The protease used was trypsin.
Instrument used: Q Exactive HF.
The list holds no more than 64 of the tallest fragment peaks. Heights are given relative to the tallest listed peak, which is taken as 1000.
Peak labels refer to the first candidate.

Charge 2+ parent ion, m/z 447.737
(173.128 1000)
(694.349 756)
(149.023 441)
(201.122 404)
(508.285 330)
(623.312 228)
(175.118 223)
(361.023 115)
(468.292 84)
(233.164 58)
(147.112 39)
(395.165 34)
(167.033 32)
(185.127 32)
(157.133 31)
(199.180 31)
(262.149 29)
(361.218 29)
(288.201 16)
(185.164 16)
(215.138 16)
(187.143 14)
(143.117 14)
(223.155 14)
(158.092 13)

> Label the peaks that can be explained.
175.12 → y1
262.15 → y2
361.22 → y3
508.29 → y4
623.31 → y5
694.35 → y6
201.12 → b2
158.09 → y1-NH3
173.13 → a2
157.13 → int LA-CO
185.13 → int LA

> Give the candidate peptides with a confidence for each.
SLADFVSR (secure, 99%)

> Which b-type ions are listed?
b2.